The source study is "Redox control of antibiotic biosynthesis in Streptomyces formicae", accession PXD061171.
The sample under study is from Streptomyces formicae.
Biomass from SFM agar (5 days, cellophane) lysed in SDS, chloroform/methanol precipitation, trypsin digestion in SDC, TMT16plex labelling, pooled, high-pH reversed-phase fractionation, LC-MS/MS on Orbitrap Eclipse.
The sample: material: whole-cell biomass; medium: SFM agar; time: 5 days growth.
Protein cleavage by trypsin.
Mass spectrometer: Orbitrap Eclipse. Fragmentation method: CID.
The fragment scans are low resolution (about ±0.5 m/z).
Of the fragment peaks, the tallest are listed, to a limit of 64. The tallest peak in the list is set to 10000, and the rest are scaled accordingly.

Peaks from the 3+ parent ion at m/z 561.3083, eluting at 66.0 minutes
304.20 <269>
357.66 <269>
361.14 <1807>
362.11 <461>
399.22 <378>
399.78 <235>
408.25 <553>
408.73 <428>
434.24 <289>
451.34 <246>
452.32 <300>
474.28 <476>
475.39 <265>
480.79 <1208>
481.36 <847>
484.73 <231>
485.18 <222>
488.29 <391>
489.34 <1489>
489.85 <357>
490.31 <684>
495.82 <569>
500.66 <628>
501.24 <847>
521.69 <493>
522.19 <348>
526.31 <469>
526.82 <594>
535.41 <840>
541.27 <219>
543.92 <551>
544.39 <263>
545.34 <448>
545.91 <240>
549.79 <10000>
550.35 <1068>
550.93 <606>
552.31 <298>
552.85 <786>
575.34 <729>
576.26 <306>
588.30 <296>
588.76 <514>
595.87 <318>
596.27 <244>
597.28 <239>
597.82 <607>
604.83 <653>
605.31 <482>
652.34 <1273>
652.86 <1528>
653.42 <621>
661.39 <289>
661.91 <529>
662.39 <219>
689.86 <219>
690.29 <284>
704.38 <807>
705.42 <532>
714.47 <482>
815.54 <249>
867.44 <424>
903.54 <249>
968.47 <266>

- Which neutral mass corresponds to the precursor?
  Multiplying (m/z − 1.00728) by 3 gives a neutral mass of 1680.903 Da.

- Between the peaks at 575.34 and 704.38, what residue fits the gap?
  The gap equals 129.04 and corresponds to glutamate (E), which has a residue mass of 129.04.

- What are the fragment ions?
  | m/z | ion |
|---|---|
| 361.14 | y3 |
| 489.34 | b2 |
| 652.34 | b9-H2O++ |
| 480.79 | b6-H2O++ |
| 704.38 | y6 |
| 575.34 | y5 |
| 714.47 | b4 |
| 474.28 | y4 |
| 362.11 | y3 13C |
| 867.44 | y7 |
| 576.26 | y5 13C |
| 304.20 | y2 |
| 968.47 | y8 |
| 815.54 | b5 |

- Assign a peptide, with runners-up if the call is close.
  [+304.2071]-LAPQTYETLGER
Reliability: 0.99
Next best: nothing close

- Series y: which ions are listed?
  y2, y3, y4, y5, y6, y7 and y8.

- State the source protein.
  Putative cellulose-binding protein (KY5_3317c, A0A291QA34), residues 68 to 79.

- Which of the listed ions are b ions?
  b2, b4 and b5.

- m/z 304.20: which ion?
  The ion y2 accounts for m/z 304.20: the last 2 residues (ER), charge 1+.